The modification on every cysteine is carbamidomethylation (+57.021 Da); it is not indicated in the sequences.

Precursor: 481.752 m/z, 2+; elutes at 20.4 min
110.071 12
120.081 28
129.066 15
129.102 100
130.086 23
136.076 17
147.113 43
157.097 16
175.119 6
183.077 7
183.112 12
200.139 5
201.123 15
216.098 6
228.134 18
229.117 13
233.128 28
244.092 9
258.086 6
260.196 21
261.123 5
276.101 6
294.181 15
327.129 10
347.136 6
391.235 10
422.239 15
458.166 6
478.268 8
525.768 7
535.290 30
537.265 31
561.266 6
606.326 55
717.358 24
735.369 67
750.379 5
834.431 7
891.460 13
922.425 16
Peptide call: AGVEAGSMLK [0.99]
Modified residues: none
Monoisotopic mass: 961.4903 Da
Backbone bonds with an ion: 9 of 9
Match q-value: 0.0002
Precursor neutral mass: 961.489 Da
Stretches of unproven order: none
Peak identities: {"129.102": "y(1)-H2O", "735.369": "y(7)", "606.326": "y(6)", "147.113": "y(1)", "535.290": "y(5)", "717.358": "y(7)-H2O", "130.086": "y(1)-NH3", "260.196": "y(2)", "228.134": "b(3)", "157.097": "int. GV", "129.066": "b(2)", "201.123": "int. VE-CO", "891.460": "y(9)", "229.117": "int. VE", "391.235": "y(3)", "478.268": "y(4)", "834.431": "y(8)", "347.136": "int. AGSM", "276.101": "int. GSM", "216.098": "int. AGS", "200.139": "a(3)"}

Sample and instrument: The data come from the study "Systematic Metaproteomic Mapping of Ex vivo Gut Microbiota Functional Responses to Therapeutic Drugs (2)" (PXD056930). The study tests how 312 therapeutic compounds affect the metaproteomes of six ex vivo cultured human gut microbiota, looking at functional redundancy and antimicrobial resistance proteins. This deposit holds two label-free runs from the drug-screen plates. Sample conditions: organism: human gut metagenome; material: feces (ex vivo cultured gut microbiota). Enzyme used for proteolysis: trypsin. Instrument: Orbitrap Exploris 480, HCD.